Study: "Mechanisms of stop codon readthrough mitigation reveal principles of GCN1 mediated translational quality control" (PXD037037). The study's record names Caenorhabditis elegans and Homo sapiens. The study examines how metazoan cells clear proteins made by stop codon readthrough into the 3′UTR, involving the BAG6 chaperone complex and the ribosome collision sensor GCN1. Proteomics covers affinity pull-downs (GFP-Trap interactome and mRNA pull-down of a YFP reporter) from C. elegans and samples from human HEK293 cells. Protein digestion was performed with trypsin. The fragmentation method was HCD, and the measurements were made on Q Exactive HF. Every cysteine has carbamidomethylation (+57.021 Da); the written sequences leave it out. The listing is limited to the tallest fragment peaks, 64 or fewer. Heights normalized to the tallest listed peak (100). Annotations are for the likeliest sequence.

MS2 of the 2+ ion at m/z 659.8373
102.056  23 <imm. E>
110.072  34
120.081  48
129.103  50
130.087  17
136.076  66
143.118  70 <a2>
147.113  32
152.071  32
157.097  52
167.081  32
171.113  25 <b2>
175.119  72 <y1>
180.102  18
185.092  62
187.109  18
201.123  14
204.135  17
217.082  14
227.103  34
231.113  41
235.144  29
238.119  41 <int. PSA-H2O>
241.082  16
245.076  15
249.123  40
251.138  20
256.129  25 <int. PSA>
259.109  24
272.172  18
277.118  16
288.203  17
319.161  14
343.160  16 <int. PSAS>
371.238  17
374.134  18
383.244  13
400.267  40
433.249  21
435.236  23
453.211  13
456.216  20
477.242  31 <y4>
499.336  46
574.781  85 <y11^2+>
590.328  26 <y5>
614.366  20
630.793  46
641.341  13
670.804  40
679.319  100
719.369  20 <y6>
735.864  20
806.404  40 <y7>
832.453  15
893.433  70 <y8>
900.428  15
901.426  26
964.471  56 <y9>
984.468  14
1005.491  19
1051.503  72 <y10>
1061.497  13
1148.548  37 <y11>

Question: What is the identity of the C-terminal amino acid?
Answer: Arginine, R.

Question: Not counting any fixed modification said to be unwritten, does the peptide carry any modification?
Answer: No, there is none to report.

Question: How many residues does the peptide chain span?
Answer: Peptide length = 13 residues.

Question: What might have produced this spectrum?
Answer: GLPSASSELSQSR
Chance of being right: 0.99